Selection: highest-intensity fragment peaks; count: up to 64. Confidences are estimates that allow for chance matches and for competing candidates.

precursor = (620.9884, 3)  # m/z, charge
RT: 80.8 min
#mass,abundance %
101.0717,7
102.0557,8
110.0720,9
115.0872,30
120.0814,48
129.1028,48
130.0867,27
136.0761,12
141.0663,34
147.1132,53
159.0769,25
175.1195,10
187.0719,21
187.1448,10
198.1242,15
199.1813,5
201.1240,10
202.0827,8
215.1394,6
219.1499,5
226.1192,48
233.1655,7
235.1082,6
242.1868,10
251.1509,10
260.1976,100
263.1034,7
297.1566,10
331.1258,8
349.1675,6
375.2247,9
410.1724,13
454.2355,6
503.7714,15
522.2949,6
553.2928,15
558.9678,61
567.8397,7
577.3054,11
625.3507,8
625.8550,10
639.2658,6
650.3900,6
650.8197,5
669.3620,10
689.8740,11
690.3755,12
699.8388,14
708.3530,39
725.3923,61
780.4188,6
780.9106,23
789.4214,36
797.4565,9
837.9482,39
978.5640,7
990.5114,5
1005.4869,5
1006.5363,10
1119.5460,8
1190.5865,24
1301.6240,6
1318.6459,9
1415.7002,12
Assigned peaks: [(147.1132, "y(1) +K"), (260.1976, "y(2) +L"), (375.2247, "y(3) +D"), (522.2949, "y(4) +F"), (669.3620, "y(5) +F"), (978.5640, "y(8) +PLV"), (567.8397, "y(9)^2 +R"), (625.3507, "y(10)^2 +D"), (689.8740, "y(11)^2 +E"), (725.3923, "y(12)^2 +A"), (789.4214, "y(13)^2 +Q"), (837.9482, "y(14)^2 +P"), (558.9678, "y(14)^3"), (187.0719, "b(2) +AD"), (129.1028, "y(1)-H2O"), (130.0867, "y(1)-NH3"), (242.1868, "y(2)-H2O"), (780.4188, "y(13)-H2O^2"), (780.9106, "y(13)-NH3^2"), (159.0769, "a(2)"), (198.1242, "internal PQ-CO"), (226.1192, "internal PQ"), (235.1082, "internal FD-CO"), (263.1034, "internal FD"), (297.1566, "internal PQA"), (410.1724, "internal FFD"), (101.0717, "Imm-Q"), (102.0557, "Imm-E"), (120.0814, "Imm-F"), (625.8550, "y(10)^2 13C"), (690.3755, "y(11)^2 13C")]
Assignment: ADPQAEDRPLVFFDLK [99%]
Chemical formula: C85H129N21O26
Calculated monoisotopic mass: 1859.9418 Da
Mass error: +0.9 ppm
Cleavages seen: 12 of 15
Protein: Protein PML (PML, P29590)
Order not fixed by the main ion series: A1-D2, P9-V11

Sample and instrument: Derived from Homo sapiens. The sample: material: bladder tissue; method: LC-MS/MS, Q Exactive HF. The data were collected using HCD fragmentation.